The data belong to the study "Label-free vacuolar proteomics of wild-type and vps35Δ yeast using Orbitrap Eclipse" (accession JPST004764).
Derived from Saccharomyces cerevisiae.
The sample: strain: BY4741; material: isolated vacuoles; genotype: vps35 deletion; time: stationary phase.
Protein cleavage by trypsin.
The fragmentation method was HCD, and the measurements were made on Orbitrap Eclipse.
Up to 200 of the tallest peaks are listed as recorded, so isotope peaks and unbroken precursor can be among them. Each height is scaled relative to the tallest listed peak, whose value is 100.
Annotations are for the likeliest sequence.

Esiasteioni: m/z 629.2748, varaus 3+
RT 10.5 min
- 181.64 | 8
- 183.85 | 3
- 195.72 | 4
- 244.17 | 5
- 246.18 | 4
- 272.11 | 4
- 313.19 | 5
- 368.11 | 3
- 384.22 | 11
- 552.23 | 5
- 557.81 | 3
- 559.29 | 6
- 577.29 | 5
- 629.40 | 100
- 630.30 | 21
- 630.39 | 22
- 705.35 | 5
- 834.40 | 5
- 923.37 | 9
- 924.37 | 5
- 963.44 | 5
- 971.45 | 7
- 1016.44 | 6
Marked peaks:
mz,ion
552.23,y4
923.37,y7
577.29,b5
705.35,b6
834.40,b7
963.44,b8
559.29,b5-H2O
924.37,y7 isotope
Candidates, best first:
1) KFEATQEENEQEM[Oxidation]EK (prob. 90%)
Modified residues: oxidation on M13
Precursor mass error: -1.1 ppm
Bond coverage: 5 of 14
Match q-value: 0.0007
Source protein: Tricalbin-3 (TCB3, Q03640)
Protein positions: 957-971
Order not shown by the fragments: K1-T5, N9-Q11, E12-K15